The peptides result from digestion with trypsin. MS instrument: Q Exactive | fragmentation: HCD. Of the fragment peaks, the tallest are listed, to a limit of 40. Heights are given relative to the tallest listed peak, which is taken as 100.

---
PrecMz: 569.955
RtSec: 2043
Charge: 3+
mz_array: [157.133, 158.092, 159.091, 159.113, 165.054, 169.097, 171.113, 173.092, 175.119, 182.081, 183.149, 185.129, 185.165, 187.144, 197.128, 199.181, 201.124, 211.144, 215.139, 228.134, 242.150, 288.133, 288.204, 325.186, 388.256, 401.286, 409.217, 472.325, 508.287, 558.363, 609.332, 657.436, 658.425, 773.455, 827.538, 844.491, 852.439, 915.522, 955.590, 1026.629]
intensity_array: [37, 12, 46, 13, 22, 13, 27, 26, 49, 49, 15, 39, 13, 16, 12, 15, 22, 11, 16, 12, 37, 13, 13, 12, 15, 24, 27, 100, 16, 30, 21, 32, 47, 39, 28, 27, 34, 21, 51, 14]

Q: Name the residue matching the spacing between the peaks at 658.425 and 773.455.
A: The spacing comes out at 115.030. That corresponds to aspartate (D), residue mass 115.027.

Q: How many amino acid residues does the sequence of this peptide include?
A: Number of residues: 16.

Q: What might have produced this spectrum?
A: GLNDETYAADSVALIR (near certain)

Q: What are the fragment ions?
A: 175.119 y1, 288.204 y2, 401.286 y3, 472.325 y4, 658.425 y6, 773.455 y7, 844.491 y8, 915.522 y9, 171.113 b2, 158.092 y1-17